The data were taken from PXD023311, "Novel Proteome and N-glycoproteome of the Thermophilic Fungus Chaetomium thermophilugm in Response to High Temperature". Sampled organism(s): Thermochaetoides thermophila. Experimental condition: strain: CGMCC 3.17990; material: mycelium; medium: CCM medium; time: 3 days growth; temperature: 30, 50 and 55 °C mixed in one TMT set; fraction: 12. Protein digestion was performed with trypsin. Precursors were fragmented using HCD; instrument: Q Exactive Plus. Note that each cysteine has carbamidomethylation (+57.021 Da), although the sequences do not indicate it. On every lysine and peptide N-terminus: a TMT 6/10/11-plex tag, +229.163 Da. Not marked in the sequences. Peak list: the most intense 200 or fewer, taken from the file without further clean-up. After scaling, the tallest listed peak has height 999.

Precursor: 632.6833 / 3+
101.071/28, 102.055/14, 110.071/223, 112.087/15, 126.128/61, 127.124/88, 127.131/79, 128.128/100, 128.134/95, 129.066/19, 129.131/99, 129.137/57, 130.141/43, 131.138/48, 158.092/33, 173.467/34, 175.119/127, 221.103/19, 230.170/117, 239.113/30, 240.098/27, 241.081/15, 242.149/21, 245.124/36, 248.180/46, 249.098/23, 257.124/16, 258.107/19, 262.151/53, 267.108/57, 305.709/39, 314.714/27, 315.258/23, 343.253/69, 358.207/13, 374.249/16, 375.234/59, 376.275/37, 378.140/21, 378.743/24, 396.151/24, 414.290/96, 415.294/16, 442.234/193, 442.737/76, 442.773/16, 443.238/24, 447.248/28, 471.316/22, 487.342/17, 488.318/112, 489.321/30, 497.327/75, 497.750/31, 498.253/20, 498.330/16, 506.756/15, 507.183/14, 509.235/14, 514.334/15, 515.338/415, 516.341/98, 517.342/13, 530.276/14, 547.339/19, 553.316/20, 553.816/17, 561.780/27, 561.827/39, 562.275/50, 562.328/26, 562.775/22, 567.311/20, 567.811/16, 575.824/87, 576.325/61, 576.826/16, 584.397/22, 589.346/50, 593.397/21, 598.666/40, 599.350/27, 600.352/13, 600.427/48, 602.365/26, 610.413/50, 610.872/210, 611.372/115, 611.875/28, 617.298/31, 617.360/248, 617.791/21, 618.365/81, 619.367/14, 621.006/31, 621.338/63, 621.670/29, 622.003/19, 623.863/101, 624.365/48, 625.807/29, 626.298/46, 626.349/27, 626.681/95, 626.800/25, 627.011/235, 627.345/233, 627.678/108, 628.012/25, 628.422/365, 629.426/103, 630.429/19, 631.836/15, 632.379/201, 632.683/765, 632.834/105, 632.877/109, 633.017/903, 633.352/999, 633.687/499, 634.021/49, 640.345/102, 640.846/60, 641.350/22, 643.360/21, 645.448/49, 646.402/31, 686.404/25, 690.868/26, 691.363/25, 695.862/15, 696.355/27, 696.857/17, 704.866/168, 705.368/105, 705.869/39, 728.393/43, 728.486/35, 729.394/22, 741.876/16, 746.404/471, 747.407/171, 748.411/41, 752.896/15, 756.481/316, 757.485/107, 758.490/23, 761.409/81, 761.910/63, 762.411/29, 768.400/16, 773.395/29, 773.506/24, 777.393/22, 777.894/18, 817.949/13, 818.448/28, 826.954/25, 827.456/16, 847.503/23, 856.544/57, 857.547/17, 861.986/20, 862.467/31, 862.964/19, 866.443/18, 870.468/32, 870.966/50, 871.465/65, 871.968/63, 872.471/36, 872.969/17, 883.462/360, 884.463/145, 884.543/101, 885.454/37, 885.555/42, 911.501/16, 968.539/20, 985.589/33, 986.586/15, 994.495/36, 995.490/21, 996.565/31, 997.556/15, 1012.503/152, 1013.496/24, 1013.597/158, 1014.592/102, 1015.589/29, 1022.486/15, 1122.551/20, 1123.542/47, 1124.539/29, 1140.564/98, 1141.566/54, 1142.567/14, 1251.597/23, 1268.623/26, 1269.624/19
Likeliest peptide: LATLQQEHEELLSR (very strong, 99%)
PTMs: only the fixed ones
Molecular formula: C79[13C]4H139N22[15N]O27
Precursor error: -1.8 ppm
Intensity explained: 79%
Bond coverage: 13 of 13
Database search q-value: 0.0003
From protein: Kinesin-like protein (CTHT_0034320, G0S663)
Protein's organism: Chaetomium thermophilum
Observed mass: 1895.028 Da
Peak assignments: 101.071 [imm(Q)], 102.055 [imm(E)], 110.071 [imm(H)], 112.087 [imm(R-NH3)], 126.128 [tag reporter], 127.124 [tag reporter], 127.131 [tag reporter], 128.128 [tag reporter], 128.134 [tag reporter], 129.131 [tag reporter], 129.137 [tag reporter], 130.141 [tag reporter], 131.138 [tag reporter], 158.092 [y1-NH3+], 175.119 [y1+], 230.170 [whole tag], 239.113 [internal-EH-CO], 240.098 [internal-QE-H2O], 242.149 [internal-LQ], 245.124 [y2-NH3+], 249.098 [internal-EH-H2O], 257.124 [internal-QQ], 258.107 [internal-QE], 262.151 [y2+], 267.108 [internal-EH], 315.258 [a1+], 343.253 [b1+], 358.207 [y3-NH3+], 375.234 [y3+], 378.140 [internal-EHE-H2O], 396.151 [internal-EHE], 414.290 [b2+], 415.294 [b2+ M+1], 442.234 [y7++], 442.737 [y7++ M+1], 443.238 [y7++ M+2], 487.342 [a3+], 488.318 [y4+], 489.321 [y4+ M+1], 497.327 [b3-H2O+], 497.750 [y8-H2O++], 498.253 [y8-H2O++ M+1], 498.330 [b3-H2O+ M+1], 506.756 [y8++], 509.235 [internal-HEEL], 515.338 [b3+], 516.341 [b3+ M+1], 517.342 [b3+ M+2], 561.780 [y9-H2O++], 562.275 [y9-NH3++], 562.775 [y9-NH3++ M+1], 567.311 [b8-NH3++], 567.811 [b8-NH3++ M+1], 575.824 [b8++], 576.325 [b8++ M+1], 576.826 [b8++ M+2], 599.350 [y5-H2O+], 600.352 [y5-H2O+ M+1], 600.427 [a4+], 610.413 [b4-H2O+], 617.360 [y5+], 618.365 [y5+ M+1], 619.367 [y5+ M+2], 625.807 [y10-H2O++], 626.298 [y10-NH3++], 626.681 [p-H2O+++], 626.800 [y10-NH3++ M+1], 627.011 [p-NH3+++], 627.345 [p-NH3+++ M+1], 627.678 [p-NH3+++ M+2], 628.012 [p-NH3+++ M+3], 628.422 [b4+], 629.426 [b4+ M+1], 630.429 [b4+ M+2], 632.683 [p+++], 633.017 [p+++ M+1], 633.352 [p+++ M+2], 633.687 [p+++ M+3], 640.345 [b9++], 640.846 [b9++ M+1], 641.350 [b9++ M+2], 695.862 [b10-H2O++], 696.355 [b10-NH3++], 696.857 [b10-NH3++ M+1], 704.866 [b10++], 705.368 [b10++ M+1], 705.869 [b10++ M+2], 728.393 [y6-H2O+], 728.486 [a5+], 729.394 [y6-H2O+ M+1], 741.876 [y12++], 746.404 [y6+], 747.407 [y6+ M+1], 748.411 [y6+ M+2], 752.896 [b11-NH3++], 756.481 [b5+], 757.485 [b5+ M+1], 758.490 [b5+ M+2], 761.409 [b11++], 761.910 [b11++ M+1], 762.411 [b11++ M+2], 768.400 [y13-H2O++], 777.393 [y13++], 777.894 [y13++ M+1], 817.949 [b12++], 856.544 [a6+], 857.547 [a6+ M+1], 866.443 [y7-NH3+], 883.462 [y7+], 884.463 [y7+ M+1], 884.543 [b6+], 994.495 [y8-H2O+], 995.490 [y8-H2O+ M+1], 1012.503 [y8+], 1122.551 [y9-H2O+], 1123.542 [y9-NH3+], 1124.539 [y9-NH3+ M+1], 1140.564 [y9+], 1141.566 [y9+ M+1], 1142.567 [y9+ M+2], 1251.597 [y10-NH3+], 1268.623 [y10+], 1269.624 [y10+ M+1]